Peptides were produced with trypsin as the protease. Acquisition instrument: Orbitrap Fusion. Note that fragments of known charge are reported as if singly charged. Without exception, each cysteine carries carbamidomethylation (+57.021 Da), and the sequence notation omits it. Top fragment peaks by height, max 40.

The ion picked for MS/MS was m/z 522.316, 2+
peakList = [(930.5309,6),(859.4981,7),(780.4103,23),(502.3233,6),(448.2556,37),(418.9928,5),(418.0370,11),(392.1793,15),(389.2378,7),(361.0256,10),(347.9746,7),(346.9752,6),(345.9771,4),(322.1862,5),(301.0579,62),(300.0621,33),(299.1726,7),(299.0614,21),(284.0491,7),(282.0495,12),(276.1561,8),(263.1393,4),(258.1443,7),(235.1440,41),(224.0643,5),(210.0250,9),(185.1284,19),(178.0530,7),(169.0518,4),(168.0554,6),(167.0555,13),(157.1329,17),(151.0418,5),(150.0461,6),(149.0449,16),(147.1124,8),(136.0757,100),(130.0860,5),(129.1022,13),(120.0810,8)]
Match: IAAAK(+27.99)IPGFK [40%]; alternatively something unlisted [60%]
Neutral mass: 1042.617 Da
Peak labels:
y1	147.1124
y4	448.2556
y8	859.4981
y9	930.5309
b2	185.1284
y1-H2O	129.1022
y1-NH3	130.0860
a2	157.1329
immonium F	120.0810